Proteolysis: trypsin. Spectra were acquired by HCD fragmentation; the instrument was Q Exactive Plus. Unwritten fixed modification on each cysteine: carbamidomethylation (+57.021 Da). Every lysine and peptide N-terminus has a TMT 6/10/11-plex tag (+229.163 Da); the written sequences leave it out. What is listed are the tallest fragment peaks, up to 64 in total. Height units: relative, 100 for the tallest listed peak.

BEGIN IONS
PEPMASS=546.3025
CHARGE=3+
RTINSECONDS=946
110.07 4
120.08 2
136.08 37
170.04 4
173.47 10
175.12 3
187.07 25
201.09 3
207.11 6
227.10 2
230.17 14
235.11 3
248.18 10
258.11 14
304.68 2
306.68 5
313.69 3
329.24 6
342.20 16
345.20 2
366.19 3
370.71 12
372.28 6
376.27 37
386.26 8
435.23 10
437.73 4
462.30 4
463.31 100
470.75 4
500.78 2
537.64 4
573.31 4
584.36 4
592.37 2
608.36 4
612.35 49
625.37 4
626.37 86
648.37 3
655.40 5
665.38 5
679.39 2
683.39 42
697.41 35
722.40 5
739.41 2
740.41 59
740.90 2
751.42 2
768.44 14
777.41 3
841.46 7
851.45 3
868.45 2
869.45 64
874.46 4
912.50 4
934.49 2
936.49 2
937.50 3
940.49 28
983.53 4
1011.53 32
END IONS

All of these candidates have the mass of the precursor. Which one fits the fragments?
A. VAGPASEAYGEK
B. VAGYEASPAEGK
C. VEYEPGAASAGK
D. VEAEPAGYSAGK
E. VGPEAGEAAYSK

Answer: E
Matched b and y ions by option: 4 for A, 2 for B, 2 for C, 2 for D and 14 for E.

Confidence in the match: 0.99
Matched peaks: 136.08 immonium Y | 187.07 int. GE | 201.09 int. EA | 207.11 int. AY-CO | 227.10 int. PE | 230.17 intact tag | 235.11 int. AY | 258.11 int. EAG | 304.68 y3-H2O^2 | 313.69 y3^2 | 329.24 b1 | 376.27 y1 | 386.26 b2 | 463.31 y2 | 584.36 a4 | 608.36 y3-H2O | 612.35 b4 | 626.37 y3 | 655.40 a5 | 665.38 b5-H2O | 679.39 y4-H2O | 683.39 b5 | 697.41 y4 | 722.40 b6-H2O | 740.41 b6 | 751.42 y5-NH3 | 768.44 y5 | 841.46 a7 | 851.45 b7-H2O | 869.45 b7 | 912.50 a8 | 936.49 y7-H2O | 937.50 y7-H2O isotope | 940.49 b8 | 983.53 a9 | 1011.53 b9